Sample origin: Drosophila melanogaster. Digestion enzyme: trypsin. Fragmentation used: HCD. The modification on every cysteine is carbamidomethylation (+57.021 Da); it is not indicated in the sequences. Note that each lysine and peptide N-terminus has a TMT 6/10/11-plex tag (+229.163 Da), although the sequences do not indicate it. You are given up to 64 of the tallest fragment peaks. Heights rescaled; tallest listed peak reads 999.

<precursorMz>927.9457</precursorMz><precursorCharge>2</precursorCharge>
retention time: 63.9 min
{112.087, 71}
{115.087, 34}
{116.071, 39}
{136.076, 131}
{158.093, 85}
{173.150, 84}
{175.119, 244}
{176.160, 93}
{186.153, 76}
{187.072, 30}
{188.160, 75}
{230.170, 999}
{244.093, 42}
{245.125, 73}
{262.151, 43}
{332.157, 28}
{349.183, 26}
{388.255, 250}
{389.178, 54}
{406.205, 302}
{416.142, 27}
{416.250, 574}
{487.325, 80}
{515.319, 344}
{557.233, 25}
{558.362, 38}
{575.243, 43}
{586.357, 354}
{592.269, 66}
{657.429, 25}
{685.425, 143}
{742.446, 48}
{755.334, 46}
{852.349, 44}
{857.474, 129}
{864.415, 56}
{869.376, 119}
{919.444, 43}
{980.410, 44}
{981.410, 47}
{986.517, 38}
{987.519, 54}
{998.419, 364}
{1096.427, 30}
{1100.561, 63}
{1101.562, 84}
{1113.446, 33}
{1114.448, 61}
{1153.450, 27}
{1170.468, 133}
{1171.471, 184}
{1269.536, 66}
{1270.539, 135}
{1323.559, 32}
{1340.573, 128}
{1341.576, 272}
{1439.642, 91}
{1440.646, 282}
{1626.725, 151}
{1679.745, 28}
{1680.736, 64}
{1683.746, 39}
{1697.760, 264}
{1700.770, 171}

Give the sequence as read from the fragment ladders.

A precursor at m/z 927.9457 with charge 2+ means a neutral mass of 1853.877 Da.

We read the y series from the C-terminus, starting from water plus a proton (19.018):
y1 175.119: +156.101 = R
y2 262.151: +87.032 = S
y3 349.183: +87.032 = S
y4 406.205: +57.022 = G
y? 592.269: +186.064 = a gap (could be W, or A + D, or E + G, in either order)
y? 755.334: +163.065 = Y
y? 869.376: +114.042 = N
y? 998.419: +129.043 = E
y? 1113.446: +115.027 = D
y? 1170.468: +57.022 = G
y? 1269.536: +99.068 = V
y? 1340.573: +71.037 = A
y? 1439.642: +99.069 = V
Beyond the last y ion, up to the whole peptide (MH+): 415.24 = W with the terminal +229.16

b series, reading in from the N-terminus, initial value a proton (1.007):
b1 416.250: +415.243 = W with the terminal +229.16
b2 515.319: +99.069 = V
b3 586.357: +71.038 = A
b4 685.425: +99.068 = V
b5 742.446: +57.021 = G
b6 857.474: +115.028 = D
b7 986.517: +129.043 = E
b8 1100.561: +114.044 = N

Putting the steps together: WVAVGDENY<186.064>GSSR. This is not a full sequence.

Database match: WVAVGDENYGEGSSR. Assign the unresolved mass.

GE weighs 186.064, for the gap of 186.064.
Whole peptide: calculated 1853.875 Da, measured 1853.877.

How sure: 0.99
Annotated peaks:
cleaved tag 230.170
b(1) 416.250
y(9) 998.419
b(3) 586.357
b(2) 515.319
y(4) 406.205
a(1) 388.255
y(1) 175.119
y(11) M+1 1171.471
b(4) 685.425
y(11) 1170.468
imm. Y 136.076
b(6) 857.474
y(13) 1340.573
y(8) 869.376
y(14) 1439.642
y(1)-NH3 158.093
b(8) M+1 1101.562
a(2) 487.325
y(2)-NH3 245.125
imm. R-NH3 112.087
y(12) 1269.536
y(6) 592.269
b(8) 1100.561
y(4)-NH3 389.178
b(5) 742.446
y(9)-H2O M+1 981.410
y(7) 755.334
y(8)-NH3 852.349
y(9)-H2O 980.410
y(2) 262.151
y(6)-NH3 575.243
int EN 244.093
b(7) 986.517
a(3) 558.362
y(10) 1113.446
y(13)-NH3 1323.559
y(10)-NH3 1096.427
int GE 187.072
y(3)-NH3 332.157
int GDEN 416.142
y(11)-NH3 1153.450
y(3) 349.183
y(10)++ 557.233
a(4) 657.429